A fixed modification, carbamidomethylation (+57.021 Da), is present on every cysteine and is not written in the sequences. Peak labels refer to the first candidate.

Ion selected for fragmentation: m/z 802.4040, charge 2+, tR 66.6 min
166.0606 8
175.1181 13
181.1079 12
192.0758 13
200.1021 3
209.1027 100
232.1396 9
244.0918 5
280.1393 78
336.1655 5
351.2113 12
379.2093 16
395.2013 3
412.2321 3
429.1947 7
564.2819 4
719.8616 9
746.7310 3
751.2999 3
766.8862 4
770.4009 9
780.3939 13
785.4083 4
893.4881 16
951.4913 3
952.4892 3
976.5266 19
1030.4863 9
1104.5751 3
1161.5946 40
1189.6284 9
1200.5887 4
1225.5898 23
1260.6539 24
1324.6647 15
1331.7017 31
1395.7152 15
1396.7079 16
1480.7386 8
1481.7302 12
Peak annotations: 175.1181 [y1+], 232.1396 [y2+], 395.2013 [y3+], 780.3939 [y7+], 893.4881 [y8+], 1225.5898 [y11+], 1324.6647 [y12+], 1395.7152 [y13+], 766.8862 [y14++], 209.1027 [b2+], 280.1393 [b3+], 379.2093 [b4+], 564.2819 [b6+], 1104.5751 [y10-CH4SO+], 1161.5946 [y11-CH4SO+], 1331.7017 [y13-CH4SO+], 181.1079 [a2+], 351.2113 [a4+], 770.4009 [precursor-CH4SO++], 1396.7079 [y13+ M+1]
Best match: AHAVGQM[+15.9949]LGNTLYGR
Reliability: 99%
Monoisotopic mass: 1602.7937 Da | Bonds covered: 10 of 14 | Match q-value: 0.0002 | Observed mass: 1602.793 Da | Order taken from the database: G5-Q6, G9-L12

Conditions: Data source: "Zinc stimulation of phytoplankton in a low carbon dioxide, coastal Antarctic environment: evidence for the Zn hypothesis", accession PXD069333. Sample conditions: organism: marine phytoplankton community (marine metagenome); material: seawater particulate biomass on GFF filter; setting: coastal Antarctic surface ocean, shipboard incubation. The proteins were cleaved with trypsin. Run on Orbitrap Fusion.